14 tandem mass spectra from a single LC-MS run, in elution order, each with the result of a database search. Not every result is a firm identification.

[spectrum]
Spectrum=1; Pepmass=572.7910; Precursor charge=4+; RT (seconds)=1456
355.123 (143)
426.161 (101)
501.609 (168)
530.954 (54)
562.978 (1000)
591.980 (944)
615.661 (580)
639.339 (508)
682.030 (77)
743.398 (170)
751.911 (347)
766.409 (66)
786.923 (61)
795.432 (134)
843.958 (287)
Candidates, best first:
1. EDGAAASPSPSSRPASVVQYRR (0.90)
Modified residues: none
Formula: C95H154N32O34
Matched intensity: 97%
Marked peaks: 355.123 -> b4-H2O, 426.161 -> b5-H2O, 501.609 -> y13+++, 562.978 -> y15+++, 591.980 -> y16+++, 615.661 -> y17+++, 639.339 -> y18+++, 682.030 -> y20+++, 743.398 -> y13-NH3++, 751.911 -> y13++, 786.923 -> y14-NH3++, 795.432 -> y14++, 843.958 -> y15++

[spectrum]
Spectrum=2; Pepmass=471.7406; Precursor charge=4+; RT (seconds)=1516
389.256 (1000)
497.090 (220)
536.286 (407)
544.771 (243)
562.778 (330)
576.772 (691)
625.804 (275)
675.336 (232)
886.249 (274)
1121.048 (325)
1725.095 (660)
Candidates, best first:
1. YKDDQKGM[Oxidation]IGPVM[Oxidation]ITR (0.60)
Marked peaks: 389.256 -> y3, 536.286 -> y4, 576.772 -> b10++

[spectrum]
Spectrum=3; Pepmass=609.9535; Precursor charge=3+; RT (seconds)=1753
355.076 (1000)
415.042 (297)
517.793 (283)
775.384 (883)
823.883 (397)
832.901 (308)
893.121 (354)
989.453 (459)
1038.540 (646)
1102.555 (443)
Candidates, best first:
1. YDFDGKLAMSM[Oxidation]TAHPK (0.45)
2. YDFDGKLAM[Oxidation]SMTAHPK (0.40)
The doubt is over which residue is modified.
Marked peaks (top candidate): 775.384 -> y14++, 823.883 -> y15-H2O++, 832.901 -> y15++, 989.453 -> y9, 1038.540 -> y10-CH4SO, 1102.555 -> y10

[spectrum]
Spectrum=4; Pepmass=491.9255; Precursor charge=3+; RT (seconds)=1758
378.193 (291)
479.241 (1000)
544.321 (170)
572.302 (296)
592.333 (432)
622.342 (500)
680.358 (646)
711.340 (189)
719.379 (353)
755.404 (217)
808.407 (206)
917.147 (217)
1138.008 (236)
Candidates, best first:
1. SQKDIFYITGSSK (0.90)
Modified residues: none
Formula: C66H104N16O22
Matched intensity: 54%
Marked peaks: 378.193 -> y4, 479.241 -> y5, 572.302 -> b5, 592.333 -> y6, 719.379 -> b6, 755.404 -> y7

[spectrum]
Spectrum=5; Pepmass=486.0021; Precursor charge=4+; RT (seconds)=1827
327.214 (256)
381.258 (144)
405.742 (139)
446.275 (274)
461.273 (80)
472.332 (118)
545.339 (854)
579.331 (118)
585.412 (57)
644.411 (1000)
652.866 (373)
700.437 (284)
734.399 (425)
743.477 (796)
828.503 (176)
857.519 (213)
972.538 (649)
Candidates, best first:
1. FYYYFGKPIETAGKEK (0.90)
Modified residues: none
Formula: C95H133N19O25
Matched intensity: 28%
Marked peaks: 461.273 -> y4, 579.331 -> y11++, 652.866 -> y12++, 734.399 -> y13++, 972.538 -> y9

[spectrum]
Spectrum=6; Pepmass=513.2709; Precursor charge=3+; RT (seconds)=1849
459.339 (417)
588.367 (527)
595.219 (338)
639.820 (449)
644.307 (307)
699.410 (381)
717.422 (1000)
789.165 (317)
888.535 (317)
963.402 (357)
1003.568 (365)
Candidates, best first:
1. LFM[Oxidation]ENGIEELAKK (0.60)
Marked peaks: 588.367 -> y5, 644.307 -> b6-CH4SO, 699.410 -> y6-H2O, 717.422 -> y6

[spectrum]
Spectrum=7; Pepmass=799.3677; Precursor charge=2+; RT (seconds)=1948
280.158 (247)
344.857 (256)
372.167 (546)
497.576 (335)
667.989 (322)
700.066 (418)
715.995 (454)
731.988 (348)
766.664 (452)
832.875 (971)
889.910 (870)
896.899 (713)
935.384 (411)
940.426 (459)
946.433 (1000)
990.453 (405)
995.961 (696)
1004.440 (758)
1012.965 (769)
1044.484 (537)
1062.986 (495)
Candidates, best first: unknown

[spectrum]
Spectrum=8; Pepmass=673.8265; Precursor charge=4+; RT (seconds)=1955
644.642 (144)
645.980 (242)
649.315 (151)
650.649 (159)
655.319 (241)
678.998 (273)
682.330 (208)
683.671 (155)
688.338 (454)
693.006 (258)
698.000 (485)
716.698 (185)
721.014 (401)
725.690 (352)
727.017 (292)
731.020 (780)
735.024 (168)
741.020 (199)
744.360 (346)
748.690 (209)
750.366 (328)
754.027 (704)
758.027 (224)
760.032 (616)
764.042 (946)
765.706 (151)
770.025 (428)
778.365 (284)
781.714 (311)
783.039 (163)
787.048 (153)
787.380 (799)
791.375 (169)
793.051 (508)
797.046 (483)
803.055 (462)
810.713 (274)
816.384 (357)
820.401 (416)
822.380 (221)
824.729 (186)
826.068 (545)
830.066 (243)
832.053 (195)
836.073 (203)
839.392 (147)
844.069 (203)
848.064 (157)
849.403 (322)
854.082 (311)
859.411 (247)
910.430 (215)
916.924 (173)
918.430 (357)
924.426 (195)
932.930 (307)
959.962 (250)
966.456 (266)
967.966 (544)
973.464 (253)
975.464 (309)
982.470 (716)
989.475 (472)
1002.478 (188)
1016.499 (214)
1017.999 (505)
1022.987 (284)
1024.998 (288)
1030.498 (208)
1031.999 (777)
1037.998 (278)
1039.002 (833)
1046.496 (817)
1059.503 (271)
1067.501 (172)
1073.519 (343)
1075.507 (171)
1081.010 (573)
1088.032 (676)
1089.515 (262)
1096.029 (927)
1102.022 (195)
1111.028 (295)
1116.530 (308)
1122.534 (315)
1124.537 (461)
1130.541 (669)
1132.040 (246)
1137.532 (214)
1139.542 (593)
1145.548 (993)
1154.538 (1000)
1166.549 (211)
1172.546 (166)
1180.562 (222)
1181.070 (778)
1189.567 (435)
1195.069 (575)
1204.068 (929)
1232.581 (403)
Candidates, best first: unknown

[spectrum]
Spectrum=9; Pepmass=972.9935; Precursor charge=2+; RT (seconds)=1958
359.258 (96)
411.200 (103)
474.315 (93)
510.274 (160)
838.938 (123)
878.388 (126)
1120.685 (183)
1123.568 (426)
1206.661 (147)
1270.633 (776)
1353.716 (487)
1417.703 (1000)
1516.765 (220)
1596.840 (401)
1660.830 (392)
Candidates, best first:
1. NAVGSVFFSTM[Oxidation]EDGKIVK (0.90)
Modified residues: oxidation on M11
Formula: C86H137N21O28S
Matched intensity: 65%
Marked peaks: 411.200 -> b5-H2O, 510.274 -> b6-H2O, 1123.568 -> y10, 1270.633 -> y11, 1417.703 -> y12, 1516.765 -> y13, 1660.830 -> y15

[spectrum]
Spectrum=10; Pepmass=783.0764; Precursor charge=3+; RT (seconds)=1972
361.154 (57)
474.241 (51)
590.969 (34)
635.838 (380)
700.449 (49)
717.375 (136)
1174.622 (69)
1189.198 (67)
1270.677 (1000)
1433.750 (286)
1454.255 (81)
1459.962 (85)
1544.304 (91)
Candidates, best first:
1. AQQIC[Carbamidomethyl]TVLYPGDATENGKLLR (0.60)
Marked peaks: 361.154 -> int C[Carbamidomethyl]TV, 474.241 -> int IC[Carbamidomethyl]TV, 635.838 -> y12++, 700.449 -> y6, 717.375 -> y13++, 1270.677 -> y12, 1433.750 -> y13

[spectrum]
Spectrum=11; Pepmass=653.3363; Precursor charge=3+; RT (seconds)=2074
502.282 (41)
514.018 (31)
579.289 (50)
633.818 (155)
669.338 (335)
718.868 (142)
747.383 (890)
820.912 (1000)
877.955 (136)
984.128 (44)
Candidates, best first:
1. GFIFGVASSAYQVEGGRGR (0.90)
Modified residues: none
Formula: C87H132N26O26
Matched intensity: 91%
Marked peaks: 502.282 -> y5, 633.818 -> y12++, 669.338 -> y13++, 718.868 -> y14++, 747.383 -> y15++, 820.912 -> y16++

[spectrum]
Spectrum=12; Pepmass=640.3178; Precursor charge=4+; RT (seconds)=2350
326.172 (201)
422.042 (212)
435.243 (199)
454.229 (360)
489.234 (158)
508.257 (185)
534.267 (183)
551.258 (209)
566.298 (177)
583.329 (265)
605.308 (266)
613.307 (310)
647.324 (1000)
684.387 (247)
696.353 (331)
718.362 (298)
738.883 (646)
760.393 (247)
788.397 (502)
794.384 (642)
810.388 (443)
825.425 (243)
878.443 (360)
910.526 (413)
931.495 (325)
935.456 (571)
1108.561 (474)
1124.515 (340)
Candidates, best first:
1. IFFHGWFMGPLTEGKYPDIM[Oxidation]R (0.90)
Modified residues: oxidation on M20
Formula: C122H172N28O29S2
Matched intensity: 36%
Marked peaks: 326.172 -> int PDI, 435.243 -> y3, 583.329 -> y5-CH4SO, 613.307 -> y10++, 647.324 -> y5, 788.397 -> b6, 810.388 -> y6, 935.456 -> b7

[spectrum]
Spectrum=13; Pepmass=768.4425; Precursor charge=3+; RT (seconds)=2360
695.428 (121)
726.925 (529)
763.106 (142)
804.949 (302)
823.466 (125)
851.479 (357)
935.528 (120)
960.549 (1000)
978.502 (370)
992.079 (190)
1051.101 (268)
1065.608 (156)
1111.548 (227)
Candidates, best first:
1. VQRPQIEPIIYRDLFLFR (0.60)
Marked peaks: 695.428 -> y5, 726.925 -> y11++, 804.949 -> b13++, 851.479 -> b7, 960.549 -> y15++

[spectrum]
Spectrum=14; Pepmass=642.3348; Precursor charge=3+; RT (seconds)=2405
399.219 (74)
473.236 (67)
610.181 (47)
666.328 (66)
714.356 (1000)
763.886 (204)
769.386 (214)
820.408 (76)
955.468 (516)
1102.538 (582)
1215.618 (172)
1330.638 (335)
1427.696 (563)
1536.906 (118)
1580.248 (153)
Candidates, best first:
1. ADVLVPDIFWDYTSRK (0.90)
Modified residues: none
Formula: C90H133N21O26
Matched intensity: 87%
Marked peaks: 399.219 -> b4, 714.356 -> y11++, 763.886 -> y12++, 769.386 -> y6, 955.468 -> y7, 1102.538 -> y8, 1215.618 -> y9, 1330.638 -> y10, 1427.696 -> y11

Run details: Species sampled: Arabidopsis thaliana. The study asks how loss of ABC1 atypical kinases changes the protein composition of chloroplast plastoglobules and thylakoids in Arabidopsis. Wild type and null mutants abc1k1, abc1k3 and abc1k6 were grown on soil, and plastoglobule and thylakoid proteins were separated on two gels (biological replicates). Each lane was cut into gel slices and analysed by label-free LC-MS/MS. Conditions of this sample: strain: Col-0; time: 2.5 weeks growth; medium: soil, 16 hour photoperiod. Digestion was done with trypsin. For these measurements the instrument was Q Exactive.